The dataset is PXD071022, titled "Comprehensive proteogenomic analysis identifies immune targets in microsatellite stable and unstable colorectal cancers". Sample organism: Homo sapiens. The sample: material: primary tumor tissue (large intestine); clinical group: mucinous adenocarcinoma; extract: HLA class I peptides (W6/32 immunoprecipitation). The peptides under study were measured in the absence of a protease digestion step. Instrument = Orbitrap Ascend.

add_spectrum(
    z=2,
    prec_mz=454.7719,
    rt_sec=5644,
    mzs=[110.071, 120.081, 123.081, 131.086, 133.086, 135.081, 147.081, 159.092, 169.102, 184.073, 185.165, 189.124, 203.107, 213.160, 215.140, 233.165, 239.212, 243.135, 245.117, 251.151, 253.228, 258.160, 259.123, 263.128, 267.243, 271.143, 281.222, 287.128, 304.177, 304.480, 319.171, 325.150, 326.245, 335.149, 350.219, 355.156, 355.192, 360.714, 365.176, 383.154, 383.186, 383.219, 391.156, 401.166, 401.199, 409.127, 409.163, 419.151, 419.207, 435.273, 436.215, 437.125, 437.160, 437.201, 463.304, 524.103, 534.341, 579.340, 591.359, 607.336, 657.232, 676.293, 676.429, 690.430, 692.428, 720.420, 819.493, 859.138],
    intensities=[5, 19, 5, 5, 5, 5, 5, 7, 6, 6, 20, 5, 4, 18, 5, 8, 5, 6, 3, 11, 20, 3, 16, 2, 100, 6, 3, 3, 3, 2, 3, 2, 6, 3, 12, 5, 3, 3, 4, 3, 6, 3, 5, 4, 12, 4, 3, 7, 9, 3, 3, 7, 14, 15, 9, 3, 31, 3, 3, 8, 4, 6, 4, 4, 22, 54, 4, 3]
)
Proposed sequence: VLHLAWVA (high, 99%)
PTMs: none
Elemental formula: C45H69N11O9
Matched intensity: 32%
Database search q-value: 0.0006
Source protein: Latexin (LXN, Q9BS40)
Protein's organism: Homo sapiens
Precursor neutral mass: 907.529 Da
Order not shown by the fragments: V1-L2
Annotation: 720.42 b6, 534.34 b5, 692.43 a6, 185.17 a2, 213.16 b2, 350.22 b3, 463.30 b4, 159.09 immonium W, 110.07 immonium H, 189.12 y2, 819.49 b7, 360.71 b6(2+), 435.27 int LHLA